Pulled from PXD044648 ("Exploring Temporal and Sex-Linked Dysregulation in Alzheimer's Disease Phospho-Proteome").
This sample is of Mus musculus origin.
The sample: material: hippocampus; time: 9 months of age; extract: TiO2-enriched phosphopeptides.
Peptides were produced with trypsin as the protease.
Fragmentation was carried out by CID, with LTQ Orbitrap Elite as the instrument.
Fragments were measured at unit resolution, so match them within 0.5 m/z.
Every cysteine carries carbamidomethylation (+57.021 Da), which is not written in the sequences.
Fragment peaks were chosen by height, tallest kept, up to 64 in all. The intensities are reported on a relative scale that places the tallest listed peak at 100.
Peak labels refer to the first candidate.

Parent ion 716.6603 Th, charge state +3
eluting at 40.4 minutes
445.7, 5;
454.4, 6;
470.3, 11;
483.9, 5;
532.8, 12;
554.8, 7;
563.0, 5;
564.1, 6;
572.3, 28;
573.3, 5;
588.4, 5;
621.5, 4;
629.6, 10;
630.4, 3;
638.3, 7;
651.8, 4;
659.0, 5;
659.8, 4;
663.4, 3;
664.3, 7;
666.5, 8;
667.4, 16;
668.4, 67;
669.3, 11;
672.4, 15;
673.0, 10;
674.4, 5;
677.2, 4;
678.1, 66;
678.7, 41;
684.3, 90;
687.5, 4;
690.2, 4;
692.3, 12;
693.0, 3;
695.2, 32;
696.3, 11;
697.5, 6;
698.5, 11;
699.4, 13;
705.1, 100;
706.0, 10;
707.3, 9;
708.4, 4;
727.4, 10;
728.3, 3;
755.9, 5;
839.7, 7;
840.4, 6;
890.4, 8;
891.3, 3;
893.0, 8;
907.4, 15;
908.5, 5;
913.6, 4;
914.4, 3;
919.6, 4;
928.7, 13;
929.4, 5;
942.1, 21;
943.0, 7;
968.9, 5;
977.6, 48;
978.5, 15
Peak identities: 470.3 -> y4, 638.3 -> y6, 695.2 -> y7, 907.4 -> y9, 629.6 -> y12^2, 942.1 -> y18^2, 977.6 -> y19^2, 664.3 -> b7, 890.4 -> b9, 727.4 -> b14^2, 893.0 -> y18-H3PO4^2, 678.1 -> b14-H3PO4^2, 572.3 -> b12-H3PO4^2 or y11-H2O^2, 928.7 -> y19-H3PO4^2 or b19-NH3^2, 684.3 -> precursor-H3PO4^3, 696.3 -> y7 13C, 891.3 -> b9 13C, 908.5 -> y9 13C
Shortlist:
  GHAGGQRPEPSS(+79.97)PDGPAPPTR | 0.80
  GHAGGQRPEPS(+79.97)SPDGPAPPTR | 0.20
Species: Mus musculus
Observed mass: 2146.959 Da